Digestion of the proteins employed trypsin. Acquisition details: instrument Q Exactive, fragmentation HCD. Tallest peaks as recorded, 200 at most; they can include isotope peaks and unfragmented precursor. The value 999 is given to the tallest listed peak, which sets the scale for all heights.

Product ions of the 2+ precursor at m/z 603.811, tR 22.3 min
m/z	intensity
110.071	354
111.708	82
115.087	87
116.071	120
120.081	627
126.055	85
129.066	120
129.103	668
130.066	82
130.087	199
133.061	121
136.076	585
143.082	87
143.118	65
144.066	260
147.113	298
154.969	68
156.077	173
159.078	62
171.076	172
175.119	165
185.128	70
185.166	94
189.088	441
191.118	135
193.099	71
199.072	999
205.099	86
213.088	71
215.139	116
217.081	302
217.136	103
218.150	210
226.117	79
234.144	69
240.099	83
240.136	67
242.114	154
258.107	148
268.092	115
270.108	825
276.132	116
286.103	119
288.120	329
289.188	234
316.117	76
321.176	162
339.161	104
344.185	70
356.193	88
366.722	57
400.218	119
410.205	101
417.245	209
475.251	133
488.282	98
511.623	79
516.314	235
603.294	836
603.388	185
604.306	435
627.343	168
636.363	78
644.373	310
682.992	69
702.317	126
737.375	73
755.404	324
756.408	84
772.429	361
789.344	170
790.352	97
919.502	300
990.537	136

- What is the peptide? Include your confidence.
  DTAFQQVQAAK
Confidence: confident, 99%
Also possible: none

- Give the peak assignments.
  147.113: y1
218.150: y2
289.188: y3
417.245: y4
516.314: y5
644.373: y6
772.429: y7
919.502: y8
990.537: y9
217.081: b2
288.120: b3
129.103: y1-18
130.087: y1-17
400.218: y4-17
627.343: y6-17
755.404: y7-17
199.072: b2-18
270.108: b3-18
189.088: a2
115.087: int. AA-28
143.082: int. AA
276.132: int. FQ
356.193: int. QQV
120.081: immonium F
756.408: y7-17 iso1

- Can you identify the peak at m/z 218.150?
  m/z 218.150, ion y2, the last 2 residues (AK), charge 1+.